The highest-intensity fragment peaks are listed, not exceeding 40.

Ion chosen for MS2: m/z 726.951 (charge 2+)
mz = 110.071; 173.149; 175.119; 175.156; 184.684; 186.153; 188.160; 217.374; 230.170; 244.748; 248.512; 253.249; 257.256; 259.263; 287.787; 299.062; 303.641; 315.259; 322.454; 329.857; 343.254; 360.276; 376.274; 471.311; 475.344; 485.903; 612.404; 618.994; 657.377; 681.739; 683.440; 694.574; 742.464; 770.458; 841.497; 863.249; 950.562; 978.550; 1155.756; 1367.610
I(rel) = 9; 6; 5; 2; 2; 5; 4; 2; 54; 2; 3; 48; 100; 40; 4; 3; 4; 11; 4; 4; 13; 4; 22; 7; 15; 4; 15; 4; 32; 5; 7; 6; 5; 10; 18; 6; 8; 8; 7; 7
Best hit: [TMT6plex]-LQGEIAHVK[TMT6plex] (prob. 0.99)
Formula: C60[13C]8H115N15[15N]2O17
Share of listed intensity explained: 45%
Bond coverage: 7 of 8
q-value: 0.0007
Source protein: Keratin, type II cytoskeletal 2 epidermal (KRT2, P35908)
Residues: 406-414
Species: Homo sapiens
Order taken from the database: G3-E4
Interpreted peaks: 110.07: imm. H; 230.17: intact tag; 315.26: a1; 343.25: b1; 376.27: y1; 471.31: b2; 475.34: y2; 612.40: y3; 657.38: b4; 683.44: y4; 742.46: a5; 770.46: b5; 841.50: b6; 950.56: a7; 978.55: b7

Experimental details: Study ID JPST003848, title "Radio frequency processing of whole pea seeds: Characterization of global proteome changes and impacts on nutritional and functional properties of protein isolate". The sample analysed here came from Lathyrus oleraceus subsp. oleraceus. Digestion protease: trypsin. These spectra were measured on Q Exactive.